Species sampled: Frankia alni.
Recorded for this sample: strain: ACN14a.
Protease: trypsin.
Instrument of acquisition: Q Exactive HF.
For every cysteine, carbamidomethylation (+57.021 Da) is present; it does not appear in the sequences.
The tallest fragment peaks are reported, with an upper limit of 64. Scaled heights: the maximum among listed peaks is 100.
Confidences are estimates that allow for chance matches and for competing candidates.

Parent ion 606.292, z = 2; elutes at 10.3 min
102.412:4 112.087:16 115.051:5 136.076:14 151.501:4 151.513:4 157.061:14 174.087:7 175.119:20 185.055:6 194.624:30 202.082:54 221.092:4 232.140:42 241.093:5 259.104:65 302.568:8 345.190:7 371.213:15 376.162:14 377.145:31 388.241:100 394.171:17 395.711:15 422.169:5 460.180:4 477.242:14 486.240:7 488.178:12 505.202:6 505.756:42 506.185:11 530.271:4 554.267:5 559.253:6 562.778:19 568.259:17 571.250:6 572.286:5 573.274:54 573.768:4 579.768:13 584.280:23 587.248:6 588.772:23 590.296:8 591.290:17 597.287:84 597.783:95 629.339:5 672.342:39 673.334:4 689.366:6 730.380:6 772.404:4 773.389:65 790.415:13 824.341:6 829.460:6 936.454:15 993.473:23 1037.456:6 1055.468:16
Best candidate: SNGYTVSDRGR
Estimated confidence: 99%
PTMs: none; Intensity explained: 76%; Protein match: Lysyl tRNA synthetase-like protein (FRAAL5690, Q0RDZ4); Location: 90-100; Organism: Frankia alni; Precursor neutral mass: 1210.569 Da; Residues the ladder does not order: S7-D8
Peak identities: 175.119 y1, 232.140 y2, 388.241 y3, 590.296 y5, 689.366 y6, 345.190 y6++, 790.415 y7, 395.711 y7++, 477.242 y8++, 505.756 y9++, 562.778 y10++, 202.082 b2, 259.104 b3, 422.169 b4, 824.341 b8, 1037.456 b10, 371.213 y3-NH3, 486.240 y4-NH3, 572.286 y5-H2O, 573.274 y5-NH3, 672.342 y6-NH3, 772.404 y7-H2O, 773.389 y7-NH3, 936.454 y8-NH3, 993.473 y9-NH3, 554.267 y10-NH3++, 185.055 b2-NH3, 241.093 b3-H2O, 505.202 b5-H2O, 506.185 b5-NH3, 174.087 a2, 394.171 a4, 597.287 prec-H2O++, 597.783 prec-NH3++, 221.092 int. GY, 112.087 immonium R-NH3, 136.076 immonium Y